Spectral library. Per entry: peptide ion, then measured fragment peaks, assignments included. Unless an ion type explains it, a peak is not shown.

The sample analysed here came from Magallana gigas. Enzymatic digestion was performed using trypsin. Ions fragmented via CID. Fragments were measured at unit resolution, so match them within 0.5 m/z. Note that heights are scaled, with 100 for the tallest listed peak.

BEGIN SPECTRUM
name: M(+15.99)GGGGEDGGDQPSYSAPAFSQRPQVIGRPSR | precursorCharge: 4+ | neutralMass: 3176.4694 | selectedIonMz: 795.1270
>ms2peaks
1) (566.34 26) y15^3+
2) (619.06 12) y17^3+
3) (734.83 100) y20^3+
4) (777.52 38) y21^3+
5) (834.76 14) y23^3+
6) (848.48 37) y15^2+
7) (849.36 40) b10
8) (892.23 72) y25^3+
9) (927.79 13) y17^2+
10) (959.33 5) b11-H2O
11) (973.05 13) y28^3+ or b29^3+
12) (977.31 7) b11
13) (978.38 4) b11 13C
14) (992.16 16) y29^3+
15) (1009.06 3) y18^2+
16) (1009.66 3) y9
17) (1010.99 9) y30^3+
18) (1101.16 8) y20^2+
19) (1165.71 3) y10
END SPECTRUM
Certainty: 0.99

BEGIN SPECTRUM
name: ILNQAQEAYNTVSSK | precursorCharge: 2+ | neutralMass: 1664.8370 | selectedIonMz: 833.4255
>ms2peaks
1) (321.25 59) y3
2) (420.34 12) y4
3) (469.36 10) b4
4) (521.35 21) y5
5) (522.50 6) y5 13C
6) (523.36 9) b5-NH3
7) (540.36 20) b5
8) (617.38 7) y6-H2O
9) (635.31 79) y6
10) (668.41 21) b6
11) (720.54 88) y13^2+
12) (776.87 9) y14^2+
13) (780.47 25) b7-NH3 or y7-H2O
14) (797.40 27) b7
15) (798.45 73) y7
16) (799.42 9) y7 13C
17) (868.40 24) b8
18) (869.51 81) y8
19) (870.52 7) y8 13C
20) (980.53 10) y9-H2O
21) (998.45 86) y9
22) (999.50 12) y9 13C
23) (1014.43 22) b9-NH3
24) (1031.45 33) b9
25) (1032.52 10) b9 13C
26) (1108.63 7) y10-H2O
27) (1109.50 19) y10-NH3
28) (1126.52 100) y10
29) (1127.64 15) y10 13C
30) (1145.52 13) b10
31) (1180.57 6) y11-NH3
32) (1197.58 69) y11
33) (1198.64 10) y11 13C
34) (1246.48 14) b11
35) (1325.61 21) y12
36) (1345.55 52) b12
37) (1346.62 11) b12 13C
38) (1414.56 6) b13-H2O
39) (1432.56 8) b13
40) (1439.64 13) y13
END SPECTRUM
Certainty: 0.99